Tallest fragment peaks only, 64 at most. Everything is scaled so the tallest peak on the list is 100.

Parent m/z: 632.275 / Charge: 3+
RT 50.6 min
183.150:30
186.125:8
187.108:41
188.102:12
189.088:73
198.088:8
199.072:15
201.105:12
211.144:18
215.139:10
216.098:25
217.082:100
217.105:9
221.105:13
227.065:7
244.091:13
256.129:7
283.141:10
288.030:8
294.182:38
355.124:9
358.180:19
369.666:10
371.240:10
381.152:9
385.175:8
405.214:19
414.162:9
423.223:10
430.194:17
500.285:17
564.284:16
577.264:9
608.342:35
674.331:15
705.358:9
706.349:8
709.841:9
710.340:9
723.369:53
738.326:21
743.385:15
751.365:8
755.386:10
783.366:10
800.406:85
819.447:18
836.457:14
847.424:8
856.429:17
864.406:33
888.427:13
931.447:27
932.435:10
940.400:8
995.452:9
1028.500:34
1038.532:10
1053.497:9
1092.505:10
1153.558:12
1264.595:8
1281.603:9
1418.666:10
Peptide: NTSEQDQPMGGWEM(+15.99)IR
Confidence in the match: probable
Chemical formula: C77H119N23O29S2; Bonds covered: 5 of 15; Taxon: Homo sapiens; Observed mass: 1893.803 Da; Order not fixed by the main ion series: N1-T2, S3-Q7, G10-W12, E13-R16
Annotated peaks: 800.406 (y7-CH4SO), 1028.500 (y9-CH4SO), 864.406 (y7), 931.447 (y8-CH4SO), 216.098 (b2), 500.285 (y4-CH4SO), 564.284 (y4), 743.385 (y6-CH4SO), 199.072 (b2-NH3), 188.102 (a2), 1092.505 (y9), 371.240 (y3-CH4SO), 414.162 (b4-H2O), 995.452 (y8), 198.088 (b2-H2O)

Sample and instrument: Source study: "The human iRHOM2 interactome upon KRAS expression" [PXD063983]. Organism: Homo sapiens. Recorded for this sample: material: cells (anti-HA immunoprecipitate); genotype: empty vector; treatment: GFP control; medium: DMEM high glucose with 10% FBS; extract: anti-HA pull-down, on-bead tryptic digest. enzyme=trypsin. How were the spectra acquired? On Q Exactive, using HCD.